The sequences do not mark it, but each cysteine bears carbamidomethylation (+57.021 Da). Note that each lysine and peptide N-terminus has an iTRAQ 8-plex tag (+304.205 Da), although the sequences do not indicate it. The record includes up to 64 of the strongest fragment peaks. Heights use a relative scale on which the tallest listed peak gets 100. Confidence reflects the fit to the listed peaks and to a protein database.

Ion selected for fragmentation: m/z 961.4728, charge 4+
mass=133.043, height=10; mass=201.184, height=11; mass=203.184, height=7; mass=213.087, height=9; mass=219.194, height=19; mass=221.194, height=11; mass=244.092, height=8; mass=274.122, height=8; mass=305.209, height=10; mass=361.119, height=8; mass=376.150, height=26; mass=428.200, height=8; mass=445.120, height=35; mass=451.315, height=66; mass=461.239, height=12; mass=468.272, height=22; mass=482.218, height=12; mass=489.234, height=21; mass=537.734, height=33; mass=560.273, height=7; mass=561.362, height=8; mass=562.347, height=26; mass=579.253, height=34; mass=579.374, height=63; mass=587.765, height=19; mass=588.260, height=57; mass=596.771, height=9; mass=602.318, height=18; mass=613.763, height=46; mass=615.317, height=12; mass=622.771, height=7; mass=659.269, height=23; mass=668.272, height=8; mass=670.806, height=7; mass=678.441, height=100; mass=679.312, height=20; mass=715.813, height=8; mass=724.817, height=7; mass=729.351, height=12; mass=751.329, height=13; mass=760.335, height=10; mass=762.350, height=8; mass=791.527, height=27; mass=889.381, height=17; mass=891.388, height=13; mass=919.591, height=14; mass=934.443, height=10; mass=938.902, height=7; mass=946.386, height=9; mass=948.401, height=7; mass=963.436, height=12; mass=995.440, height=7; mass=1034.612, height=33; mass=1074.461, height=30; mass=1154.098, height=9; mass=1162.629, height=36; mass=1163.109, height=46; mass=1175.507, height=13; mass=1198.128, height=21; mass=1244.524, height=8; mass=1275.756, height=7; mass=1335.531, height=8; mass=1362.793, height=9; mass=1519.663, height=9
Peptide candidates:
- YM[Oxidation]NCGQTCIAPDYILCEASLQDQIVQK: 0.99
Modifications: oxidation on M2
Theoretical neutral mass: 3841.8609 Da
Explained intensity: 53%
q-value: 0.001
Precursor neutral mass: 3841.862 Da
Matched peaks:
m/z 451.315: y1
m/z 579.374: y2
m/z 678.441: y3
m/z 791.527: y4
m/z 919.591: y5
m/z 1034.612: y6
m/z 1275.756: y8
m/z 1362.793: y9
m/z 1198.128: y18++
m/z 468.272: b1
m/z 615.317: b2
m/z 729.351: b3
m/z 889.381: b4
m/z 946.386: b5
m/z 1074.461: b6
m/z 1175.507: b7
m/z 1335.531: b8
m/z 1519.663: b10
m/z 561.362: y2-H2O
m/z 562.347: y2-NH3
m/z 1154.098: y17-NH3++
m/z 213.087: internal-PD
m/z 244.092: internal-QD
m/z 274.122: internal-CI
m/z 361.119: internal-CEA
m/z 376.150: internal-PDY
m/z 489.234: internal-PDYI
m/z 602.318: internal-PDYIL
m/z 762.350: internal-PDYILC
m/z 133.043: imm C(cam)
m/z 305.209: intact tag

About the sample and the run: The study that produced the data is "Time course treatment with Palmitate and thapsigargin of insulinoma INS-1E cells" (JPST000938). Taxon: Rattus rattus. Recorded for this sample: material: INS-1E insulinoma cells; strain: INS-1E. Proteolysis: trypsin. The instrument in this experiment was LTQ Orbitrap Velos; ions were fragmented by HCD.